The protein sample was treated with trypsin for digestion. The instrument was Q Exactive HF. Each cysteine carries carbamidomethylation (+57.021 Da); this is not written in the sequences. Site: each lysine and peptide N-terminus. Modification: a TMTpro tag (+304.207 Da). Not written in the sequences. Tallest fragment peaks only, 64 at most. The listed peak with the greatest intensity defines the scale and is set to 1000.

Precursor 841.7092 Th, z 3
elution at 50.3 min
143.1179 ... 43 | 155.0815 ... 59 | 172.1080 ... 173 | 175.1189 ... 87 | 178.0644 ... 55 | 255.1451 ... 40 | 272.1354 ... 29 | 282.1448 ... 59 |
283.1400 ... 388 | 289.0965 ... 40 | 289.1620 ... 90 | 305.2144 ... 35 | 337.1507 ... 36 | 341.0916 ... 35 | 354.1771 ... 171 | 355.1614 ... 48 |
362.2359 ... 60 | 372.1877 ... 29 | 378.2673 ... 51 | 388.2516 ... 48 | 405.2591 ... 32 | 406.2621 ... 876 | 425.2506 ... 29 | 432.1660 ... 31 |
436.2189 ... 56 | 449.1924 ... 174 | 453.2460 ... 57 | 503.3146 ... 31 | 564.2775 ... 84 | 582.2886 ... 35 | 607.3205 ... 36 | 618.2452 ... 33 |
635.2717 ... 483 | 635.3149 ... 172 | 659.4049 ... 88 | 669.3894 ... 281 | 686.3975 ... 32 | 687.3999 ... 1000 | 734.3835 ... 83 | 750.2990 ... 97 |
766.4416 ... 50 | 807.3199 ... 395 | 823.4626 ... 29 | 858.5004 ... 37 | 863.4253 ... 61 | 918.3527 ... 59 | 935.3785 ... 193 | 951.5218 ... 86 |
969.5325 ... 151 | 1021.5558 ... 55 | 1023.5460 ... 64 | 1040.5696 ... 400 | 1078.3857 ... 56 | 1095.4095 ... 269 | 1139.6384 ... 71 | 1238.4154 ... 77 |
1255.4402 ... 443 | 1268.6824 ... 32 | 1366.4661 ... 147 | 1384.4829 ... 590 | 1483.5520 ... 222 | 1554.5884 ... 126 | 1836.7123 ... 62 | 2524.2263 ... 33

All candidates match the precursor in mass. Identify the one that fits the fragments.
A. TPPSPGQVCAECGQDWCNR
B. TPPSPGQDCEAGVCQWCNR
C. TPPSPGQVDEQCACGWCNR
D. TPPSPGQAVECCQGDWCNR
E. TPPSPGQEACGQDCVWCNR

(D)
Matched b and y ion counts: 13 for A, 10 for B, 10 for C, 20 for D and 10 for E.

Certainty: firm
Fragment matches:
155.0815	internal PG
175.1189	y1+
272.1354	y2-NH3+
282.1448	internal PPS
283.1400	internal PGQ
289.0965	internal CQ
289.1620	y2+
305.2144	intact tag
354.1771	internal PGQA
378.2673	a1+
406.2621	b1+
432.1660	y3-NH3+
436.2189	internal PPSPG
449.1924	y3+
453.2460	internal PGQAV
503.3146	b2+
564.2775	internal PPSPGQ
582.2886	internal PGQAVE
618.2452	y4-NH3+
635.2717	y4+
659.4049	a4+
669.3894	b4-H2O+
687.3999	b4+
750.2990	y5+
766.4416	b5-H2O+
807.3199	y6+
823.4626	b6-H2O+
918.3527	y7-NH3+
935.3785	y7+
951.5218	b7-H2O+
969.5325	b7+
1023.5460	b8-NH3+
1040.5696	b8+
1078.3857	y8-NH3+
1095.4095	y8+
1139.6384	b9+
1238.4154	y9-NH3+
1255.4402	y9+
1268.6824	b10+
1366.4661	y10-H2O+
1384.4829	y10+
1483.5520	y11+
1554.5884	y12+
1836.7123	y15+